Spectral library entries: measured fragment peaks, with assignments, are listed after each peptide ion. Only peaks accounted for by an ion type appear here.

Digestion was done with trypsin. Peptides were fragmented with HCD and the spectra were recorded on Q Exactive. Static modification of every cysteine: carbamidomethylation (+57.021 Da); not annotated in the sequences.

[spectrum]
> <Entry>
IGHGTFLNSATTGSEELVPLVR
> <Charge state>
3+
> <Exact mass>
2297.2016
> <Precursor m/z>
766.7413
| m/e | Relative (%) | Ion |
| ----- | ----- | ----- |
| 102.056 | 4 | imm E |
| 110.072 | 10 | imm H |
| 120.081 | 14 | imm F |
| 159.077 | 5 | GT internal |
| 175.120 | 16 | y(1)+ |
| 215.139 | 4 | EL-CO internal |
| 228.135 | 4 | LN internal |
| 242.666 | 7 | y(4)++ |
| 243.135 | 6 | EL internal |
| 259.094 | 4 | EE internal |
| 308.171 | 9 | b(3)+ |
| 455.233 | 11 | b(9)-H2O++ |
| 464.238 | 8 | b(9)++ |
| 467.303 | 6 | y(4)-NH3+ |
| 484.325 | 100 | y(4)+ |
| 490.754 | 5 | b(10)-H2O++ |
| 541.276 | 10 | b(11)-H2O++ |
| 550.284 | 5 | b(11)++ |
| 583.393 | 46 | y(5)+ |
| 591.800 | 8 | b(12)-H2O++ |
| 613.310 | 10 | b(6)+ |
| 620.307 | 6 | b(13)-H2O++ |
| 663.826 | 5 | b(14)-H2O++ |
| 664.327 | 6 | b(14)-NH3++ |
| 696.478 | 36 | y(6)+ |
| 726.398 | 12 | b(7)+ |
| 728.347 | 7 | b(15)-H2O++ |
| 737.352 | 4 | b(15)++ |
| 792.864 | 5 | b(16)-H2O++ |
| 801.872 | 9 | b(16)++ |
| 825.521 | 40 | y(7)+ |
| 840.432 | 13 | b(8)+ |
| 909.454 | 6 | b(9)-H2O+ |
| 927.471 | 8 | b(9)+ |
| 954.565 | 20 | y(8)+ |
| 980.492 | 10 | b(10)-H2O+ |
| 998.504 | 15 | b(10)+ |
| 1041.598 | 20 | y(9)+ |
| 1081.554 | 9 | b(11)-H2O+ |
| 1098.618 | 36 | y(10)+ |
| 1199.668 | 15 | y(11)+ |
| 1300.715 | 10 | y(12)+ |
Conf.: 0.99